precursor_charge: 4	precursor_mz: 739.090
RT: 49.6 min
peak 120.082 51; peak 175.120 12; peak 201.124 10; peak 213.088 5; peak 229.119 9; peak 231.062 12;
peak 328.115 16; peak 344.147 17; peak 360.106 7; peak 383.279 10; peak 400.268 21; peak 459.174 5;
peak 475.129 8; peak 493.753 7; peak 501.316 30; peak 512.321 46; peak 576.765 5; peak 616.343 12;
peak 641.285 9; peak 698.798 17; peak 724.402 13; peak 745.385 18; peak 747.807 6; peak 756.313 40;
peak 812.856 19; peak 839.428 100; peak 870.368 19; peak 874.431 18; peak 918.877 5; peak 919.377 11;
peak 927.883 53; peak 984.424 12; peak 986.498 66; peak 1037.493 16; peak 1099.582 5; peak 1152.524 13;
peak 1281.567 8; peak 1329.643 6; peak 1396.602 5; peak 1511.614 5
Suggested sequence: RILEPDDFLDDLDDEDYEEDTPKR (prob. 99%)
Modified residues: none; Calculated monoisotopic mass: 2952.3149 Da; Backbone bonds with an ion: 19 of 23; Precursor neutral mass: 2952.331 Da
Fragment annotation:
peak 120.082 51 "Imm-F"; peak 175.120 12 "y1+"; peak 201.124 10 "LD-CO internal"; peak 213.088 5 "PD internal"; peak 229.119 9 "LD internal"; peak 231.062 12 "DD internal";
peak 328.115 16 "PDD internal"; peak 344.147 17 "LDD internal"; peak 360.106 7 "DDE internal"; peak 383.279 10 "b3+"; peak 400.268 21 "y3+"; peak 459.174 5 "DDLD internal";
peak 475.129 8 "DDED internal"; peak 493.753 7 "b8++"; peak 501.316 30 "y4+"; peak 512.321 46 "b4+"; peak 576.765 5 "y9++"; peak 616.343 12 "y5+";
peak 641.285 9 "y10++"; peak 698.798 17 "y11++"; peak 724.402 13 "b6+"; peak 745.385 18 "y6+"; peak 747.807 6 "y12-NH3++"; peak 756.313 40 "y12++";
peak 812.856 19 "y13++"; peak 839.428 100 "b7+"; peak 870.368 19 "y14++"; peak 874.431 18 "y7+"; peak 918.877 5 "y15-H2O++"; peak 919.377 11 "y15-NH3++";
peak 927.883 53 "y15++"; peak 984.424 12 "y16++"; peak 986.498 66 "b8+"; peak 1037.493 16 "y8+"; peak 1099.582 5 "b9+"; peak 1152.524 13 "y9+";
peak 1281.567 8 "y10+"; peak 1329.643 6 "b11+"; peak 1396.602 5 "y11+"; peak 1511.614 5 "y12+"

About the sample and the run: Biological source: Homo sapiens. Digestion: trypsin. Spectra were acquired by HCD fragmentation.